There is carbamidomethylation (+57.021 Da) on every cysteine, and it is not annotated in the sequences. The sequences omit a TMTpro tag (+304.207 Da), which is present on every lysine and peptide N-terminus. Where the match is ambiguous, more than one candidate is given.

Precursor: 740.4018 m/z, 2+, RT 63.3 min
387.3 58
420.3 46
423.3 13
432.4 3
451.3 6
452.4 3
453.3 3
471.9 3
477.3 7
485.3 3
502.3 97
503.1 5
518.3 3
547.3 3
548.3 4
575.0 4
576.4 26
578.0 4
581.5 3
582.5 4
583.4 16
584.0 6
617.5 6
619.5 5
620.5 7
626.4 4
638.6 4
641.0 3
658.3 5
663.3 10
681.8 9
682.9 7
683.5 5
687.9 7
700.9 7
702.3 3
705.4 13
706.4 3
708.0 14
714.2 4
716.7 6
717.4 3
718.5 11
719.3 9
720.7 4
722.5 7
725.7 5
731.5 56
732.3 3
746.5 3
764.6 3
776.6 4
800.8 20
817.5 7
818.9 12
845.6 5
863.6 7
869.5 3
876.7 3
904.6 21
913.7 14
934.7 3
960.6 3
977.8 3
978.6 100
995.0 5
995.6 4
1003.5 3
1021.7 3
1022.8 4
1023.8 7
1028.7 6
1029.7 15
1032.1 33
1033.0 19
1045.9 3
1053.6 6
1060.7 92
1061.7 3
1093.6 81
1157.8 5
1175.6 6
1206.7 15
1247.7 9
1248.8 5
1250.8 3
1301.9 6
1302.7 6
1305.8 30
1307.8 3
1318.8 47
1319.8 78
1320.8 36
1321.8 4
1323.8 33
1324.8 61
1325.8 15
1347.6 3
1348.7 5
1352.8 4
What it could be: {"DGVSTVDDLVR": "99%"}
Mods: only the fixed ones
Calculated mass: 1478.7901 Da
Mass error: -0.7 ppm
Explained intensity: 49%
Bonds covered: 10 of 10
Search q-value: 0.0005
Stretches of unproven order: none
Interpreted peaks: 387.3 (y3) | 502.3 (y4) | 617.5 (y5) | 817.5 (y7) | 904.6 (y8) | 1003.5 (y9) | 1060.7 (y10) | 420.3 (b1) | 477.3 (b2) | 576.4 (b3) | 663.3 (b4) | 764.6 (b5) | 863.6 (b6) | 978.6 (b7) | 1093.6 (b8) | 1206.7 (b9) | 1305.8 (b10) | 485.3 (y4-NH3) | 746.5 (b5-H2O) | 845.6 (b6-H2O) | 960.6 (b7-H2O) | 548.3 (a3) | 731.5 (p-H2O++) | 1061.7 (y10 13C)

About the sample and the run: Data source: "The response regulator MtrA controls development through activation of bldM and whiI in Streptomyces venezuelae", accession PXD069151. Source organism: Streptomyces venezuelae. Digested with trypsin. How were the spectra acquired? On Orbitrap Eclipse, using CID. Low-resolution MS/MS; allow 0.5 m/z on fragment masses.